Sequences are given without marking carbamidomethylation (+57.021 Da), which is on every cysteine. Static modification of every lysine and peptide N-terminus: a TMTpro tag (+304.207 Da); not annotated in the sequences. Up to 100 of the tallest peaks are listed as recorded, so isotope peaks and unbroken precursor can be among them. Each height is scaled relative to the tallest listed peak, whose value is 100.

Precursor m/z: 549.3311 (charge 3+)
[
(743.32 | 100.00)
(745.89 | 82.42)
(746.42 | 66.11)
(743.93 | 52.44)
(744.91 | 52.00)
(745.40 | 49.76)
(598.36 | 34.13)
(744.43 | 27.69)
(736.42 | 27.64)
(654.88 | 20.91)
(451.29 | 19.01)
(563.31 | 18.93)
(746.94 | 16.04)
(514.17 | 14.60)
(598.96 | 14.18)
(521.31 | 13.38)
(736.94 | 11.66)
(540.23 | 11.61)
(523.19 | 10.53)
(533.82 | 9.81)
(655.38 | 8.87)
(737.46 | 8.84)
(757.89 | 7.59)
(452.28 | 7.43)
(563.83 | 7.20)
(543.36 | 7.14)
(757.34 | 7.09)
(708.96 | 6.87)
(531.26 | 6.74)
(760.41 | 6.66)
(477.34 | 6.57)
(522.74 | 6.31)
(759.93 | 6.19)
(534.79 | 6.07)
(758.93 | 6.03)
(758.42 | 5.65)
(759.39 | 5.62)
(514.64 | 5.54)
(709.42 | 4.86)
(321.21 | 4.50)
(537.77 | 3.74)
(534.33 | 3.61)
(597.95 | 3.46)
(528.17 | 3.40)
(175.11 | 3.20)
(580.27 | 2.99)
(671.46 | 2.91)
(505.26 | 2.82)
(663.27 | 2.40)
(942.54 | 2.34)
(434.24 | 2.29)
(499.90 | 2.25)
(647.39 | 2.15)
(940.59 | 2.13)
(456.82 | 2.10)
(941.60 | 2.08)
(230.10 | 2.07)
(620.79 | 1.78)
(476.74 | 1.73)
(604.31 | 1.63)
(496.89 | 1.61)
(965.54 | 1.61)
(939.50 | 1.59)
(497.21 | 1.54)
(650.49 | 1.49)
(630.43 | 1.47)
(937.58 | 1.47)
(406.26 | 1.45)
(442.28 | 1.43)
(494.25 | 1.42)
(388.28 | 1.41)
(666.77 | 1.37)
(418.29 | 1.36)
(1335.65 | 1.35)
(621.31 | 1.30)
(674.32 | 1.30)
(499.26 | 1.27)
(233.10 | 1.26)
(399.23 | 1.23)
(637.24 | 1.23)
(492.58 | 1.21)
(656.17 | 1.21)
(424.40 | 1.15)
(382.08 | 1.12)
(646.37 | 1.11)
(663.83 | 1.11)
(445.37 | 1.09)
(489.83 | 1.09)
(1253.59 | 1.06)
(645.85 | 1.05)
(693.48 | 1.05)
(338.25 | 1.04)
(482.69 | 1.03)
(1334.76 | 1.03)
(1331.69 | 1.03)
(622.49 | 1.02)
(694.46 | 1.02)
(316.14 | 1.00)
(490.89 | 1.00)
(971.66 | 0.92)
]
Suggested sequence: TDKIEIYR, 0.99
Calculated monoisotopic mass: 1644.9696 Da | Precursor mass error: +1.1 ppm | Explained intensity: 19% | Backbone bonds with an ion: 6 of 7 | Measured neutral mass: 1644.971 Da | Order not shown by the fragments: T1-D2
Ions assigned: 175.11 y1, 451.29 y3, 580.27 y4, 521.31 b2, 477.34 b3^2+, 533.82 b4^2+, 598.36 b5^2+, 654.88 b6^2+, 736.42 b7^2+, 321.21 y2-NH3, 434.24 y3-NH3, 563.31 y6^2+ or y4-NH3, 452.28 y3 13C

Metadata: This one is from Streptomyces formicae. Sample details: material: whole-cell biomass; medium: SFM agar; time: 5 days growth. Peptides were produced with trypsin as the protease. Instrument used: Orbitrap Eclipse. Fragmentation used: CID. Low-resolution MS/MS; allow 0.5 m/z on fragment masses.